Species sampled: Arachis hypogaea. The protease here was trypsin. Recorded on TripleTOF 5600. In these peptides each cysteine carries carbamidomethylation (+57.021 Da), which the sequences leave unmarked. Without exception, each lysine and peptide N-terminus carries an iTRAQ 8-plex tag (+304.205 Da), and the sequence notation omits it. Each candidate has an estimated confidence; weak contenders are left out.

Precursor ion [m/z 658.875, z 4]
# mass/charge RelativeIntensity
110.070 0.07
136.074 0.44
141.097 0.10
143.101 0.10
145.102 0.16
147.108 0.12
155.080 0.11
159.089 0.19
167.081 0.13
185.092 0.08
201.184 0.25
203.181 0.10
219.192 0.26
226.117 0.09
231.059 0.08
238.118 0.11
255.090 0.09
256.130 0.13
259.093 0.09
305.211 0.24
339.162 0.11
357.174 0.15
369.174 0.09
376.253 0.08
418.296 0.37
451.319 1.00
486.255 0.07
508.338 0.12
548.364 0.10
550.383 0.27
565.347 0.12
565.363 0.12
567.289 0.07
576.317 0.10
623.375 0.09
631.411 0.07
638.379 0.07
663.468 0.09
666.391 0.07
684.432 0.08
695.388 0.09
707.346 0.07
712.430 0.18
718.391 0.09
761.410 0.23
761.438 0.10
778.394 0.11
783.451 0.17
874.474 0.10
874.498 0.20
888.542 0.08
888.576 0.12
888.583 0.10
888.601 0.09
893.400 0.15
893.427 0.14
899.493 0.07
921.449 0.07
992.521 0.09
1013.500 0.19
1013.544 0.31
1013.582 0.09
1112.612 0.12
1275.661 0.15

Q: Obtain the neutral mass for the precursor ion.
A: Subtract 1.00728 from the m/z and multiply the result by 4: 2631.471 Da.

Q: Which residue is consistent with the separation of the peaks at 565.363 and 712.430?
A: Gap: 147.067 | Match: phenylalanine (F) | Residue mass: 147.068

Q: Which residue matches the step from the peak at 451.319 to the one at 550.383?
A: It works out to 99.064, which fits valine (V) (residue mass 99.068).

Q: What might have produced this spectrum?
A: IFFAN[+0.9840]DVYLPSATPGALVK (85%)

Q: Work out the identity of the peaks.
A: imm Y (136.074) | int PGA (226.117) | int PSA-H2O (238.118) | int PSA (256.130) | whole tag (305.211) | int PSAT (357.174) | b1 (418.296) | y1 (451.319) | y2 (550.383) | y9-H2O^2 (565.347) | b2 (565.363) | y3 (663.468) | a3 (684.432) | b3 (712.430) | y6 (888.583) | b6 (1013.544) | b7 (1112.612) | b8 (1275.661)

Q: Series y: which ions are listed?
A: y1, y2, y3 and y6.

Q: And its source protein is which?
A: Lipoxygenase (Ahy_A09g045487, A0A445BMH5), residues 172 to 190 (not unique: other genes encoding it, 3).

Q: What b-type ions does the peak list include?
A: b1, b2, b3, b6, b7 and b8.